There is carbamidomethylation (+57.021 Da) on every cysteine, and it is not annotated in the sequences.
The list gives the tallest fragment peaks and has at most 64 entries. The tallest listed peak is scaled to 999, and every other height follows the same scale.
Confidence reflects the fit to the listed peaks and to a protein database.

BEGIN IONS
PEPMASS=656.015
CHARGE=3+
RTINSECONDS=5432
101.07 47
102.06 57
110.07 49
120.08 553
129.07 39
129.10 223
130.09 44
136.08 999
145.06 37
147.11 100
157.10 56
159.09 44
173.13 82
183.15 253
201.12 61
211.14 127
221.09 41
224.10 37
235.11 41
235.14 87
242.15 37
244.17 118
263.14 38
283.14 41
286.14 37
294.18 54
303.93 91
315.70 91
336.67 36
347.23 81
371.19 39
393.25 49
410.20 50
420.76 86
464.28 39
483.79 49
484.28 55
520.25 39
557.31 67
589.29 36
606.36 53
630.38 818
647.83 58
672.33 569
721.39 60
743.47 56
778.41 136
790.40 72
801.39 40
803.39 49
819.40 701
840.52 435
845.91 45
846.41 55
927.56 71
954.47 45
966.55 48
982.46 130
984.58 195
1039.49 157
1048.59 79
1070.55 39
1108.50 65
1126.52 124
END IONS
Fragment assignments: 147.11 y1 +K, 347.23 y3 +SL, 630.38 y6 +PSV, 315.70 y6++, 743.47 y7 +I, 840.52 y8 +P, 420.76 y8++, 927.56 y9 +S, 464.28 y9++, 984.58 y10 +G, 557.31 b5, 672.33 b6 +D, 336.67 b6++, 819.40 b7 +F, 410.20 b7++, 982.46 b8 +Y, 1039.49 b9 +G, 520.25 b9++, 1126.52 b10 +S, 129.10 y1-H2O, 130.09 y1-NH3, 483.79 y10-H2O++, 484.28 y10-NH3++, 801.39 b7-H2O, 1108.50 b10-H2O, 954.47 a8, 145.06 internal GS, 173.13 internal SL-CO, 183.15 internal PI-CO, 201.12 internal SL, 211.14 internal PI, 221.09 internal YG, 371.19 internal PSVS, 102.06 immonium E, 120.08 immonium F, 136.08 immonium Y
Peptide: RASLEDFYGSPIPSVSLK
Probability correct: 0.99
Runners-up: nothing close
Calculated monoisotopic mass: 1965.0207 Da | Backbone bonds with an ion: 10 of 17 | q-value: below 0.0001 | Organism: Mus musculus

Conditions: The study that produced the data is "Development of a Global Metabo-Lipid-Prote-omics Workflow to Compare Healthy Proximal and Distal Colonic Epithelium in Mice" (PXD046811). The sample comes from Mus musculus. Proximal and distal colonic epithelium of healthy wild-type mice were compared using a combined metabolomics, lipidomics and proteomics workflow. Each colon region was sampled from four mice in three biopsies each. The proteomics data are label-free. Experimental condition: genotype: wild type; health: healthy. Protease used: trypsin. MS2 spectra: HCD, acquired on Q Exactive HF-X.